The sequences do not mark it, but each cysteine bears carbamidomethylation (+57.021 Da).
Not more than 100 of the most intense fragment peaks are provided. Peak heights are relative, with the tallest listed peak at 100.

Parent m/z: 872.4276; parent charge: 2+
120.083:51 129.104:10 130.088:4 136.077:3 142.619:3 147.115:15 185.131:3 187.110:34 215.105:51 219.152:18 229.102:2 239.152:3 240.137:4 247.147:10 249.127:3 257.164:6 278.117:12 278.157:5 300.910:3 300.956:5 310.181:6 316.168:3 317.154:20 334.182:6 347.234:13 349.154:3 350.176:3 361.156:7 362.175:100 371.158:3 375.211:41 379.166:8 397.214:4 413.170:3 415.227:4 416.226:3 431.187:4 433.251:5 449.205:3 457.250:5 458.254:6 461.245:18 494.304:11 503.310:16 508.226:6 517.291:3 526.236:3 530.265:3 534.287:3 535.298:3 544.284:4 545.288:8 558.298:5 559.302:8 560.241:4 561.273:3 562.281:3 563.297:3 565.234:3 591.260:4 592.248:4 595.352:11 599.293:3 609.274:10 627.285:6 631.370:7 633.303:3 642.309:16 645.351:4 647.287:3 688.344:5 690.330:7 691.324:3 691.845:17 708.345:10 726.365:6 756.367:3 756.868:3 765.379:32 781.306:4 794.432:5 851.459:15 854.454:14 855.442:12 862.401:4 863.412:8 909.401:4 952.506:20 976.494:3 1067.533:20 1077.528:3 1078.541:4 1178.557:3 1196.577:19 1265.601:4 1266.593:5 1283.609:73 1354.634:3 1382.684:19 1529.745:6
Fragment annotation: 120.083 = F immonium; 129.104 = y1-H2O; 130.088 = y1-NH3; 136.077 = Y immonium; 147.115 = y1; 187.110 = a2; 215.105 = b2; 219.152 = internal VF-CO; 229.102 = internal PM; 247.147 = internal VF; 257.164 = internal QK; 278.157 = y2; 334.182 = a3; 349.154 = internal GYQ; 362.175 = b3; 375.211 = y3; 433.251 = a4; 461.245 = b4; 503.310 = y4; 530.265 = b5-H2O; 631.370 = y5; 633.303 = y11-H2O++; 642.309 = y11++; 691.845 = y12++; 756.367 = y13-H2O++; 756.868 = y13-NH3++; 765.379 = y13++; 794.432 = y6; 851.459 = y7; 952.506 = y8; 1067.533 = y9; 1178.557 = y10-H2O; 1196.577 = y10; 1265.601 = y11-H2O; 1266.593 = y11-NH3; 1283.609 = y11; 1382.684 = y12; 1529.745 = y13
Call: DVFVSEDTGYQKPMK (prob. 0.99)
Cleavages seen: 13 of 14 | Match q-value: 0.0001 | From protein: YjjG family noncanonical pyrimidine nucleotidase (RAK27_01575, A0AAW9JPT9) | Protein positions: 144-158 | Taxon: Carnobacterium maltaromaticum | Precursor neutral mass: 1742.841 Da

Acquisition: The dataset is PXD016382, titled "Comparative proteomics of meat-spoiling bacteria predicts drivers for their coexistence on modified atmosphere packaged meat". Sample conditions: material: bacterial cells; medium: meat simulation medium; time: exponential growth phase. The proteins underwent trypsin digestion. Spectra were acquired by HCD fragmentation; the instrument was Q Exactive HF-X.